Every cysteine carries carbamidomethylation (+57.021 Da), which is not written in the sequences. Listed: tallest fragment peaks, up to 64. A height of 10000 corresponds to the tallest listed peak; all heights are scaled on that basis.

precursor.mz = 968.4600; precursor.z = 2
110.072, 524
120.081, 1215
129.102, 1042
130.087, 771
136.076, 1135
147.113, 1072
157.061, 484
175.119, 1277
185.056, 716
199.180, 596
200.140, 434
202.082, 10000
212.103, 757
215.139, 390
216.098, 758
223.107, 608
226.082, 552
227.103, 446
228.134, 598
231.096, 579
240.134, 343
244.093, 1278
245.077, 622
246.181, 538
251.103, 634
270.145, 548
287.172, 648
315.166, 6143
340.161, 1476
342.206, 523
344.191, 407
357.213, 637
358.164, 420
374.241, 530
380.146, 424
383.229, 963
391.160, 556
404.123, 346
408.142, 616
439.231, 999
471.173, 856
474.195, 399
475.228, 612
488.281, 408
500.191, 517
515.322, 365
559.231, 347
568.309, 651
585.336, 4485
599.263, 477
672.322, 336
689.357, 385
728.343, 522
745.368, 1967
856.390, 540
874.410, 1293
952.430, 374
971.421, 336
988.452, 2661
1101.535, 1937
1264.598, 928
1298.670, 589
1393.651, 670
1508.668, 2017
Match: SNLIDEYLNECPNQVK [confident, 99%]
Modified residues: only the fixed ones; Monoisotopic mass: 1934.9044 Da; Share of listed intensity explained: 77%; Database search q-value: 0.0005; Source protein: Exonuclease mut-7 homolog (LOC118273135, A0A2H1VLG9); Residues: 192-207
Matched peaks: 129.102 [y1-H2O], 130.087 [y1-NH3], 136.076 [Imm-Y], 147.113 [y1], 185.056 [b2-NH3], 200.140 [NL-CO internal], 202.082 [b2], 212.103 [PN internal], 216.098 [NE-CO internal], 226.082 [NE-H2O internal], 228.134 [NL internal], 244.093 [NE internal], 245.077 [DE internal], 246.181 [y2], 287.172 [a3], 315.166 [b3], 340.161 [PNQ internal], 342.206 [LID internal], 357.213 [y3-NH3], 358.164 [IDE internal], 374.241 [y3], 404.123 [NEC internal], 408.142 [DEY internal], 439.231 [PNQV internal], 488.281 [y4], 500.191 [CPNQ internal], 568.309 [y5-NH3], 585.336 [y5], 672.322 [b6], 728.343 [y6-NH3], 745.368 [y6], 874.410 [y7], 971.421 [y8-NH3], 988.452 [y8], 1101.535 [y9], 1264.598 [y10], 1393.651 [y11], 1508.668 [y12]

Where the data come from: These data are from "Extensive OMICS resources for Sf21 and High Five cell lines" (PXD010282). Organisms in this study: Spodoptera frugiperda and Trichoplusia ni. Sample details: strain: Sf21; material: cells; extract: tryptic peptides, high pH reversed-phase prefractionated; method: MaxQuant Andromeda peak list, HCD FTMS. The enzyme used for digestion was trypsin. Processing: isotope clusters collapsed and converted to charge 1; other peaks left as measured.